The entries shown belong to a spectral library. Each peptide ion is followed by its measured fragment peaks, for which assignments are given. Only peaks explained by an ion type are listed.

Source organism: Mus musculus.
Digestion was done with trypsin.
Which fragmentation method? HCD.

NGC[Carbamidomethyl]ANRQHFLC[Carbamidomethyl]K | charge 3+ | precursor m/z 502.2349
  101.071|14 imm(Q)
  110.072|78 imm(H)
  120.081|62 imm(F)
  129.102|82 y1-H2O
  130.086|51 y1-NH3
  133.043|51 imm(C(cam))
  144.077|20 a2
  147.113|49 y1
  155.045|14 b2-NH3
  172.072|35 b2
  274.122|14 internal LC[Carbamidomethyl]
  289.133|21 y2-H2O
  290.117|17 y2-NH3
  307.143|100 y2
  420.228|34 y3
  567.296|29 y4
  587.300|21 y9^2
  695.827|10 y11^2
Chance of being right: 99%

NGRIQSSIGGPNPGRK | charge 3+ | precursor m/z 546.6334
  101.072|15 imm(Q)
  129.103|53 y1-H2O
  130.087|26 y1-NH3
  147.113|29 y1
  184.108|15 internal PN-CO
  198.087|24 internal QS-H2O
  212.103|29 internal PN
  216.098|13 internal QS
  258.145|18 internal SIG
  276.156|16 b5-H2O^2
  326.182|14 y6-NH3^2
  334.695|20 y6^2
  391.717|14 y8^2
  440.261|15 y4-NH3
  457.288|91 y4
  554.304|15 y5-NH3
  569.316|18 b5
  571.330|31 y5
  668.384|42 y6
  715.385|28 a7
  725.366|20 b7-H2O
  743.380|75 b7
  765.402|17 y8-NH3
  782.427|100 y8
  913.487|14 b9
  942.515|14 a10
  970.508|28 b10
Chance of being right: 99%

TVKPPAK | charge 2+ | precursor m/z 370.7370
  129.102|100 y1-H2O
  130.086|27 y1-NH3
  141.102|4 internal PA-CO
  147.113|24 y1
  169.097|5 internal PA
  173.129|97 a2
  195.113|6 internal PP
  201.124|7 b2
  218.150|6 y2
  226.155|14 internal KP
  262.166|3 b5^2
  266.150|11 internal PPA
  270.679|5 y5^2
  297.192|4 y3-H2O
  315.202|23 y3
  394.245|14 y4-H2O
  412.255|74 y4
  426.271|3 b4
  540.351|28 y5
Chance of being right: 99%

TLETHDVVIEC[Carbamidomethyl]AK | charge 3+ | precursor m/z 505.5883
  102.055|9 imm(E)
  110.072|46 imm(H)
  129.102|100 y1-H2O
  130.087|43 y1-NH3
  133.043|10 imm(C(cam))
  147.113|64 y1
  187.144|68 a2
  215.139|13 b2
  218.150|8 y2
  378.181|18 y3
  507.223|11 y4
  535.769|8 y9^2
  620.308|13 y5
  933.469|9 y8
Chance of being right: 99%